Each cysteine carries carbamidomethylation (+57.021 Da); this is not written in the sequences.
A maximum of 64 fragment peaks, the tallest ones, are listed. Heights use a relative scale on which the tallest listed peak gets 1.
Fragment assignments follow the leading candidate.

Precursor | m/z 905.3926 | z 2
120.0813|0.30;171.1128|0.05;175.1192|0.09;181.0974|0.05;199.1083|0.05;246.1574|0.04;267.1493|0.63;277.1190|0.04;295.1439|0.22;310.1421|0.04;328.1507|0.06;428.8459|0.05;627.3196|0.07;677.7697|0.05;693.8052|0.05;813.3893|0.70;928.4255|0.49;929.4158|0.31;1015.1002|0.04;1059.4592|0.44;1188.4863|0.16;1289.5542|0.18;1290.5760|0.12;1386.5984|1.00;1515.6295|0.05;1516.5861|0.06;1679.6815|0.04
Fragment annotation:
* 175.1192 = y1
* 246.1574 = y2
* 627.3196 = y5
* 813.3893 = y7
* 928.4255 = y8
* 1059.4592 = y9
* 1188.4863 = y10
* 1289.5542 = y11
* 1386.5984 = y12
* 693.8052 = y12(2+)
* 1515.6295 = y13
* 295.1439 = b2
* 267.1493 = a2
* 171.1128 = PT-CO internal
* 181.0974 = PT-H2O internal
* 199.1083 = PT internal
* 277.1190 = FE internal
* 310.1421 = EPT-H2O internal
* 328.1507 = EPT internal
* 120.0813 = F immonium
Proposed peptide: FFEPTEMN(+0.98)GESFFAR
P(correct): 0.99
PTMs: deamidation on N8
Formula: C83H112N18O26S
Theoretical neutral mass: 1808.7716 Da
Precursor error: -0.5 ppm
Explained intensity: 88%
Bond coverage: 10 of 14
Residues the ladder does not order: G9-E10, S11-F13

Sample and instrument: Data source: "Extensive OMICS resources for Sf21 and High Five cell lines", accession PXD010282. The study's record names Spodoptera frugiperda and Trichoplusia ni. Digestion protease: trypsin. Peaks come from MaxQuant's processed lists, in which most multiply charged fragments are given as 1+.